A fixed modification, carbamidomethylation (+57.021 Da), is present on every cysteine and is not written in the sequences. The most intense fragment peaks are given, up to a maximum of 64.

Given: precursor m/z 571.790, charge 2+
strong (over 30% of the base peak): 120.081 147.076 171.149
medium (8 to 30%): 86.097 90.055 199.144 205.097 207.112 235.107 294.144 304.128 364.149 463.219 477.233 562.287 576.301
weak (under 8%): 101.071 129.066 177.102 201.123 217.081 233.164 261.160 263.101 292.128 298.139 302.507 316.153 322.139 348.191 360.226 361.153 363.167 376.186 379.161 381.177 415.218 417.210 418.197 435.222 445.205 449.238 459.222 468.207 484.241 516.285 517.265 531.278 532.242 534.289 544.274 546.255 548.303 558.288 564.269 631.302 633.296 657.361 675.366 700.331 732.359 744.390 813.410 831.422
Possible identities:
1) VVTDFLSSFGA - high
PTMs: none | Monoisotopic mass: 1141.5655 Da | Bonds covered: 8 of 10 | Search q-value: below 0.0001 | Taxon: Nasonia vitripennis | Observed mass: 1141.565 Da | Stretches of unproven order: T3-D4
Fragment assignments: 120.081 = imm(F), 147.076 = y2, 171.149 = a2, 90.055 = y1, 199.144 = b2, 294.144 = y3, 364.149 = int. TDF, 205.097 = int. FG, 207.112 = int. SF-28, 235.107 = int. SF, 463.219 = int. VTDF, 562.287 = b5, 304.128 = int. SSF-18, 477.233 = int. TDFL, 86.097 = imm(L/I), 415.218 = b4, 376.186 = int. DFL, 468.207 = y5, 261.160 = int. FL, 675.366 = b6, 129.066 = y2-18, 534.289 = a5, 201.123 = int. VT, 292.128 = int. SFG, 381.177 = y4, 263.101 = int. DF, 379.161 = int. SSFG, 435.222 = int. FLSS, 233.164 = int. FL-28, 322.139 = int. SSF, 831.422 = b8-18, 217.081 = int. TD, 348.191 = int. FLS, 177.102 = int. FG-28, 363.167 = y4-18, 544.274 = b5-18, 657.361 = b6-18, 744.390 = b7-18

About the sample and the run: The analysed material came from Nasonia vitripennis. Proteins were cut into peptides with trypsin. Data were collected on Q Exactive HF.